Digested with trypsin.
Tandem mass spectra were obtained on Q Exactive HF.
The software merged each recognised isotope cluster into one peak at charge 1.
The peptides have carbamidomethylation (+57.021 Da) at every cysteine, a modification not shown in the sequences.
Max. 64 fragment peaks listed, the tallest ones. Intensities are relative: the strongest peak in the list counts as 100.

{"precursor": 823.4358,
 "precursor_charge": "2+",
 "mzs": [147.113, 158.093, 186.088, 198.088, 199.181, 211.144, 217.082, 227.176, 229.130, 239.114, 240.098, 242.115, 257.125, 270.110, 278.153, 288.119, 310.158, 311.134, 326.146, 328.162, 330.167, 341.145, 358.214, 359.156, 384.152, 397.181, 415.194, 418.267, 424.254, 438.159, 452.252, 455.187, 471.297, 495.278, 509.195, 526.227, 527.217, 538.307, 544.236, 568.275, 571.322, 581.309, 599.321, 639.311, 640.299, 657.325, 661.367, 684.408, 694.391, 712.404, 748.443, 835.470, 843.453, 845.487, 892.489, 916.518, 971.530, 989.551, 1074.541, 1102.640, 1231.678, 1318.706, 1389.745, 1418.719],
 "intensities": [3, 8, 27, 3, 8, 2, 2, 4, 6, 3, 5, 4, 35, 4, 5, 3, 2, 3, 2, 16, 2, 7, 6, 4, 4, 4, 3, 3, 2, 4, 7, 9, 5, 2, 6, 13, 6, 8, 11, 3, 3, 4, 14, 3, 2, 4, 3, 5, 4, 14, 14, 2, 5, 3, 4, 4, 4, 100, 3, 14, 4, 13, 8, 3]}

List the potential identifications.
{"NAAASEIPGSPIFIMK": "99%"}

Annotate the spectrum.
y(1) +K 147.113, y(2) +M 278.153, y(4) +FI 538.307, y(6) +PI 748.443, y(7) +S 835.470, y(8) +G 892.489, y(9) +P 989.551, y(9)++ 495.278, y(10) +I 1102.640, y(11) +E 1231.678, y(12) +S 1318.706, y(13) +A 1389.745, b(2) +NA 186.088, b(3) +A 257.125, b(4) +A 328.162, b(5) +S 415.194, b(6) +E 544.236, b(7) +I 657.325, b(3)-H2O 239.114, b(3)-NH3 240.098, b(4)-NH3 311.134, b(5)-H2O 397.181, b(6)-H2O 526.227, b(7)-H2O 639.311, b(7)-NH3 640.299, a(2) 158.093, a(3) 229.130, IP internal 211.144, SE internal 217.082, PGS internal 242.115, ASE-H2O internal 270.110, ASE internal 288.119, SEI internal 330.167, PIF internal 358.214, AASE internal 359.156, PGSPI internal 452.252, PIFI internal 471.297, PGSPIF internal 599.321

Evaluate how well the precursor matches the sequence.
Expected m/z 823.4345; deviation +1.5 ppm.